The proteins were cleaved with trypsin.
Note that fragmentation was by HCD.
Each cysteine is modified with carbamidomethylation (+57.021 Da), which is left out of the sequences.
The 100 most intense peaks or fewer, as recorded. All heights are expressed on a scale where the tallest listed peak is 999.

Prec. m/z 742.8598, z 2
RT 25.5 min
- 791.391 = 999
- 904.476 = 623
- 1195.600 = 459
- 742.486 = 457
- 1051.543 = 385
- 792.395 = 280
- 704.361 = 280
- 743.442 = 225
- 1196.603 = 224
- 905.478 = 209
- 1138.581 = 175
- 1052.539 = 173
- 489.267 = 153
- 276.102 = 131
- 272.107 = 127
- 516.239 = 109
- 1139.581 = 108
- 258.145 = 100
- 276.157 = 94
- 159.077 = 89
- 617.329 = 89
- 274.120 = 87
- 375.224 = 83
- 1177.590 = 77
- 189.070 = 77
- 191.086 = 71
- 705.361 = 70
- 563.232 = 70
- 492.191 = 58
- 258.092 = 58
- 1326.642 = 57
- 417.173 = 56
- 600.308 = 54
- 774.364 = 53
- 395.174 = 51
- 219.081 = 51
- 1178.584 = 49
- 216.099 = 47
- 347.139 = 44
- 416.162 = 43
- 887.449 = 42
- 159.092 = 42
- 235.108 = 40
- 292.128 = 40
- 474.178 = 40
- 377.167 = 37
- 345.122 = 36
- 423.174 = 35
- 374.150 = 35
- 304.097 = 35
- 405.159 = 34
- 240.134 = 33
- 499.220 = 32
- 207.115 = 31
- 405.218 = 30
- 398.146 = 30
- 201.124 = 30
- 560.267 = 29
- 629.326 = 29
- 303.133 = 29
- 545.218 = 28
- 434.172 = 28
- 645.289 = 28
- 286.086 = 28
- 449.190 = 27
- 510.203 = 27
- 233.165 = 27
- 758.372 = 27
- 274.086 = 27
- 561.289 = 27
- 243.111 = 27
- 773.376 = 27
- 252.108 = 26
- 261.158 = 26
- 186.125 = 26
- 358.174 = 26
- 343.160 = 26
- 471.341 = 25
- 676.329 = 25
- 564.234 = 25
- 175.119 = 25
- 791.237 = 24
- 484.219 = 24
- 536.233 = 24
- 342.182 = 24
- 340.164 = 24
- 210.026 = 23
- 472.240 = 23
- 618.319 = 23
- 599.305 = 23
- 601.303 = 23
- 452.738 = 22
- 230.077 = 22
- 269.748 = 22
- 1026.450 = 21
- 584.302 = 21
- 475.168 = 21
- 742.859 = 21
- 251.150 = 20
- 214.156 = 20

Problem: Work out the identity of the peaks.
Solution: y2 +EK (276.157), y3 +V (375.224), y4 +N (489.267), y5 +Q (617.329), y6 +S (704.361), y7 +S (791.391), y8 +I (904.476), y8 2+ (452.738), y9 +F (1051.543), y10 +S (1138.581), y11 +G (1195.600), y12 +M (1326.642), b2 +AS (159.077), b4 +MG (347.139), b5 +S (434.172), y2-H2O (258.145), y4-NH3 (472.240), y5-NH3 (600.308), y7-H2O (773.376), y7-NH3 (774.364), y8-NH3 (887.449), y11-H2O (1177.590), b3-H2O (272.107), b5-H2O (416.162), b6-H2O (563.232), parent 2+ (742.859), internal MG (189.070), internal SM-CO (191.086), internal IS (201.124), internal SF-CO (207.115), internal SQ (216.099), internal SM (219.081), internal SF (235.108), internal QN (243.111), internal SMG-H2O (258.092), internal GSF-H2O (274.120), internal SMG (276.102), internal GSF (292.128), internal SSQ (303.133), internal NVE (343.160), internal GSFI (405.218), internal SSQN (417.173), internal MGSF (423.174), b6-H2O isotope (564.234), y6 isotope (705.361), y7 isotope (792.395), y8 isotope (905.478), y9 isotope (1052.539), y10 isotope (1139.581), y11-H2O isotope (1178.584), y11 isotope (1196.603)

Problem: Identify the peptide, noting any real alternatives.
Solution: ASMGSFISSQNVEK
Match probability: 0.99